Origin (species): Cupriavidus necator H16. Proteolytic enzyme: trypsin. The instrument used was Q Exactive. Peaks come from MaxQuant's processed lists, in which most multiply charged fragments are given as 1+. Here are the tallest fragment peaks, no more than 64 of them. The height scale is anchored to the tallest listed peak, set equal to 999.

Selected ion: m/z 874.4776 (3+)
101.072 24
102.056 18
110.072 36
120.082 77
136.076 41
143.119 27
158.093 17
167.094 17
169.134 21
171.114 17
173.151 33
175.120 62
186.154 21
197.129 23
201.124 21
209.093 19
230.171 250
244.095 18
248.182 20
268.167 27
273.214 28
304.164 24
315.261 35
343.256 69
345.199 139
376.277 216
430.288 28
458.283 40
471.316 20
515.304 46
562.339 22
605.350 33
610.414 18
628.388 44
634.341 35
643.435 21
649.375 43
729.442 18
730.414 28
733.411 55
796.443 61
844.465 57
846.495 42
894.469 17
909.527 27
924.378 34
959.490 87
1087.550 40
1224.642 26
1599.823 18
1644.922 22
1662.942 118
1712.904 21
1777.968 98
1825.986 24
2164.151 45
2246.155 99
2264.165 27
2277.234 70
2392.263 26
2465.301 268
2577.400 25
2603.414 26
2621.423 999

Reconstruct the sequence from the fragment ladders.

The precursor, m/z 874.4776 with charge state 3+, has neutral mass 2620.411 Da.

y fragments, read from the C-terminus, starting with one water and one proton (19.018):
y1 376.277: +357.259 = K(+229.16)
y ion 562.339: +186.062 = perhaps W, or A + D, or E + G (order unknown)
y ion 649.375: +87.036 = S
y ion 796.443: +147.068 = F
y ion 909.527: +113.084 = L/I
y ion 1662.942: +753.415 = a gap that this step does not resolve
y ion 1777.968: +115.026 = D
y ion 2164.151: +386.183 = a gap that this step does not resolve
y ion 2277.234: +113.083 = L/I
Beyond the last y ion, up to the whole peptide (MH+): 344.18 = D with the terminal +229.16

We read the b series from the N-terminus, starting from a proton (1.007):
b1 345.199: +344.192 = D with the terminal +229.16
b2 458.283: +113.084 = L/I
b3 515.304: +57.021 = G
b4 628.388: +113.084 = L/I
b5 729.442: +101.054 = T
b6 844.465: +115.023 = D
b7 959.490: +115.025 = D
b8 1087.550: +128.060 = Q
b ion 1599.823: +512.273 = a gap that this step does not resolve
b ion 1712.904: +113.081 = L/I
b ion 1825.986: +113.082 = L/I
b ion 2246.155: +420.169 = a gap that this step does not resolve
From the final b ion to the whole peptide (MH+ minus water): 357.25 = K(+229.16)

Putting the steps together: [TMT6plex]-DLGLTDDQ[512.273]LLFS[186.062]K[TMT6plex]. This is not a full sequence. Mass does not tell L from I, so L stands for either.

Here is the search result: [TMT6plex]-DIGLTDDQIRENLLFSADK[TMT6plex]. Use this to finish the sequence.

512.273 = IREN (calculated 512.271)
186.062 = AD (calculated 186.064)
Whole peptide: calculated 2620.411 Da, measured 2620.411.

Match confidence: 99%
Assignments: imm. Q 101.072 | imm. E 102.056 | imm. F 120.082 | cleaved tag 230.171 | b1 345.199 | y1 376.277 | a2 430.288 | b2 458.283 | b3 515.304 | y3 562.339 | b4 628.388 | y4 649.375 | b5 729.442 | y5 796.443 | b6 844.465 | y6 909.527 | b7 959.490 | b8 1087.550 | b12 1599.823 | y12-H2O 1644.922 | y12 1662.942 | b13 1712.904 | y13 1777.968 | b14 1825.986 | y17 2164.151 | b18 2246.155 | y18 2277.234 | p 2621.423